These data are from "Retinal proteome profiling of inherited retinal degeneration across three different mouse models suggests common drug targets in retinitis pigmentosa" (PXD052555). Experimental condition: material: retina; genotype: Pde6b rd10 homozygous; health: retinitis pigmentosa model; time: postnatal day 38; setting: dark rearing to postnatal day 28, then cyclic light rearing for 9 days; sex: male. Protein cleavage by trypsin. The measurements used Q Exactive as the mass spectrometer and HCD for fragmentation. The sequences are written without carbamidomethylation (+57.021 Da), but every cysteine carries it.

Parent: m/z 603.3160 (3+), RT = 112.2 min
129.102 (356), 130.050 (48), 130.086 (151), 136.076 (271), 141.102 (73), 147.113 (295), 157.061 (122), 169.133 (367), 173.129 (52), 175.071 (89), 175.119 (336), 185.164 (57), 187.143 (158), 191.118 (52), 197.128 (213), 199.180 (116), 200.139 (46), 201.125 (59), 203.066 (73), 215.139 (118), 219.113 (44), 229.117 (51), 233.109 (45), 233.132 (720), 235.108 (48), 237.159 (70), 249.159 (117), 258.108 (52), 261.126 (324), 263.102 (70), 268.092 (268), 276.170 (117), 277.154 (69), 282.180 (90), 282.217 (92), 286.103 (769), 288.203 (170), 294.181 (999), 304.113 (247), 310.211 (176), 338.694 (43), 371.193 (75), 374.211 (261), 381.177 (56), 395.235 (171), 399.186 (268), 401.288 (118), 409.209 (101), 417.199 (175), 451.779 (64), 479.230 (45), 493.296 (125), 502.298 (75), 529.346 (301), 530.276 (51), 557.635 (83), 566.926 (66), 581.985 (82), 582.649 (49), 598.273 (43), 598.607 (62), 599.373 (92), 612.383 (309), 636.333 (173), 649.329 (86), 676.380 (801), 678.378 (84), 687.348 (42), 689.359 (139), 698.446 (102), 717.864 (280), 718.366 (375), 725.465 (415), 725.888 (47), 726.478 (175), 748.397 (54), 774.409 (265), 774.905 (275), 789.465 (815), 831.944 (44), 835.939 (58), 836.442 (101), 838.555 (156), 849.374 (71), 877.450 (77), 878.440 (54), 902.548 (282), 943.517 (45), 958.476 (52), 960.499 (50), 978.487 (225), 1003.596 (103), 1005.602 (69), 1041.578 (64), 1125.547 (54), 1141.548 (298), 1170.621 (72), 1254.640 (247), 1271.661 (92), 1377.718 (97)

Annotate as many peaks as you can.
147.113 -> y1; 294.181 -> y2; 409.209 -> y3; 1041.578 -> y8; 1170.621 -> y9; 1271.661 -> y10; 636.333 -> y10^2; 717.864 -> y11^2; 774.409 -> y12^2; 261.126 -> b2; 374.211 -> b3; 129.102 -> y1-H2O; 130.086 -> y1-NH3; 276.170 -> y2-H2O; 277.154 -> y2-NH3; 1254.640 -> y10-NH3; 197.128 -> b2-CH4SO; 310.211 -> b3-CH4SO; 233.132 -> a2; 581.985 -> prec-CH4SO^3; 136.076 -> Imm-Y; 718.366 -> y11^2 iso1; 774.905 -> y12^2 iso1

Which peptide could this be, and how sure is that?
1. M(ox)LLYTEVTRYLDFK (0.99)

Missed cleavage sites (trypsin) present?
The count is 1, after R9.

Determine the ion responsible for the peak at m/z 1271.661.
Peak at m/z 1271.661, assigned y10: the last 10 residues (TEVTRYLDFK), charge 1+.

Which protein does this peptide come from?
Rab GDP dissociation inhibitor alpha (Gdi1, P50396), residues 90 to 103.